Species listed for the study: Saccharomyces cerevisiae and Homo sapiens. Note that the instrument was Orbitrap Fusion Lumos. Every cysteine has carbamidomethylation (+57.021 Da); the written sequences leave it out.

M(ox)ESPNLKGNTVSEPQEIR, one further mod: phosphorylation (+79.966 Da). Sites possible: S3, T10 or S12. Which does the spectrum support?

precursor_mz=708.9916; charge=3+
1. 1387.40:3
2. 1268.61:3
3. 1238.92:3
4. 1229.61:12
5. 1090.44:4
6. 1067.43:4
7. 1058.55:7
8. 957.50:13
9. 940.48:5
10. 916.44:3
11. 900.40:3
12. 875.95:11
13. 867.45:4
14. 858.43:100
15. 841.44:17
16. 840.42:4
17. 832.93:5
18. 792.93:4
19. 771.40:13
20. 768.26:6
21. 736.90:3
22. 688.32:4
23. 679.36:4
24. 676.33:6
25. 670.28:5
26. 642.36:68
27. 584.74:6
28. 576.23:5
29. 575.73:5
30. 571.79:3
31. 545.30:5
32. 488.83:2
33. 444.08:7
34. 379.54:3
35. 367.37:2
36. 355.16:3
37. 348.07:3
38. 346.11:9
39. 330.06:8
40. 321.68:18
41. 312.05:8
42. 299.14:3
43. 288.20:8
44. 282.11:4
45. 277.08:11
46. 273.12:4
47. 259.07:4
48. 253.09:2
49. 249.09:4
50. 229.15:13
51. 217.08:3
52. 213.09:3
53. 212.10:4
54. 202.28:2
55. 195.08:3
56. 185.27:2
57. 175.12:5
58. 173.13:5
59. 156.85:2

Checked against y15++ at 841.44, y9 at 1058.55 and y11 at 1229.61: S3 fits, no fit for T10. S3, not S12, is consistent with y15++ at 841.44, y7 at 858.43 and y8 at 957.50. The modification is placed on S3, which gives M(ox)ES(ph)PNLKGNTVSEPQEIR.

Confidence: very high
Fragment matches: y1 = 175.12, y2 = 288.20, y4 = 545.30, y5 = 642.36, y5++ = 321.68, y6 = 771.40, y7 = 858.43, y8 = 957.50, y9 = 1058.55, y11 = 1229.61, y12++ = 679.36, y14++ = 792.93, y15++ = 841.44, b2 = 277.08, b3 = 444.08, b6 = 768.26, b9 = 1067.43, b10++ = 584.74, y7-H2O = 840.42, y8-NH3 = 940.48, y15-NH3++ = 832.93, y16-H3PO4++ = 875.95, b2-CH4SO = 213.09, b2-H2O = 259.07, b3-H3PO4 = 346.11, b6-H3PO4 = 670.28, b10-H2O++ = 575.73, b10-NH3++ = 576.23, a2 = 249.09, precursor-H3PO4+++ = 676.33, PN internal = 212.10, SE internal = 217.08, GNT internal = 273.12, EPQ internal = 355.16